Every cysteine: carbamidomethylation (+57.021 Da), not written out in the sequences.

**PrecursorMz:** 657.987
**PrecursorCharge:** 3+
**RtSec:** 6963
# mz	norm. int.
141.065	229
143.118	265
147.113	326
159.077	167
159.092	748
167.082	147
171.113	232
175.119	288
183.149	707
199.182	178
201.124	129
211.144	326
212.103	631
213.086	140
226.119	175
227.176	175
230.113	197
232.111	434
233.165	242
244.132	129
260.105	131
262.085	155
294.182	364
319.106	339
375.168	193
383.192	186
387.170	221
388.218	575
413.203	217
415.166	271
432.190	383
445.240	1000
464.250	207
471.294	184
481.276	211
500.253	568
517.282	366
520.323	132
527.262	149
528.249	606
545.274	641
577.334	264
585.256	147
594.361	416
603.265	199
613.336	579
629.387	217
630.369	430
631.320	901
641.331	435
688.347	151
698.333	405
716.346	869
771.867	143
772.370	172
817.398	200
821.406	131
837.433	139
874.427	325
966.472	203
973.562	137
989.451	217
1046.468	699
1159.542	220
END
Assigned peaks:
y5: 445.240
y6: 631.320
b6: 716.346
immonium W: 159.092
y10: 1046.468
internal GPG: 212.103
y4: 388.218
b6-H2O: 698.333
y1: 147.113
y8: 874.427
y11: 1159.542
y9: 989.451
b9-NH3: 966.472
y7: 817.398
b5: 603.265
internal PLGD: 383.192
b2-H2O: 226.119
a6: 688.347
b5-H2O: 585.256
b2: 244.132
Plausible peptides:
  DKEETLPLGDGWWGPGSK	very strong
Modified residues: none
Molecular formula: C89H130N22O29
Calculated monoisotopic mass: 1970.9374 Da
Bonds covered: 12 of 17
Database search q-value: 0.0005
Stretches of unproven order: D1-K2, E3-T5, P15-S17

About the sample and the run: Biological source: Rattus norvegicus. The digesting enzyme was trypsin. Spectra were acquired by HCD fragmentation; the instrument was Q Exactive.